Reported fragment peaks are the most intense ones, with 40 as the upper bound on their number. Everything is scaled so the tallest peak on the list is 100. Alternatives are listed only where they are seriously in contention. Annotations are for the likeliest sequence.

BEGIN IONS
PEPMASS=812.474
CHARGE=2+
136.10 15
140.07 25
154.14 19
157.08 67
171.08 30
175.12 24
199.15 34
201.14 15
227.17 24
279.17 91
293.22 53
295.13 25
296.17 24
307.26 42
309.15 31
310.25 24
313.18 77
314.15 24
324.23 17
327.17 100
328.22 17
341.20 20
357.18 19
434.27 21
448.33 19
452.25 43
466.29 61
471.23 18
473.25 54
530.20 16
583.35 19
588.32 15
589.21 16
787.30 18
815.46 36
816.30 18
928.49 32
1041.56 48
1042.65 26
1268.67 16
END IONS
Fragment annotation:
| m/z | ion |
|---|---|
| 175.12 | y1 +R |
| 473.25 | y5 |
| 588.32 | y6 +D |
| 815.46 | y8 +NI |
| 928.49 | y9 +I |
| 1041.56 | y10 +L |
| 1268.67 | y12 +NI |
| 227.17 | b2 +LL |
| 583.35 | b5 +ENI |
| 157.08 | y1-H2O |
| 452.25 | b4-H2O |
| 199.15 | a2 |
| 816.30 | y8 iso1 |
| 1042.65 | y10 iso1 |
Possible peptides:
- LLENILINIDGIAGR	99%
Modifications: none
Matched intensity: 35%
Cleavages seen: 8 of 14
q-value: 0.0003
Taxon: Trichodesmium erythraeum
Stretches of unproven order: N4-I5, N8-I9, G11-G14

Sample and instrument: Sample species: Trichodesmium erythraeum IMS101. Proteins extracted, embedded in polyacrylamide tube gel, reduced, alkylated, trypsin digested, peptides extracted; label-free LC-MS/MS on Orbitrap Fusion. Conditions of this sample: strain: IMS101. The sample was digested using trypsin. The data come from Orbitrap Fusion. Low-resolution MS/MS; allow 0.5 m/z on fragment masses.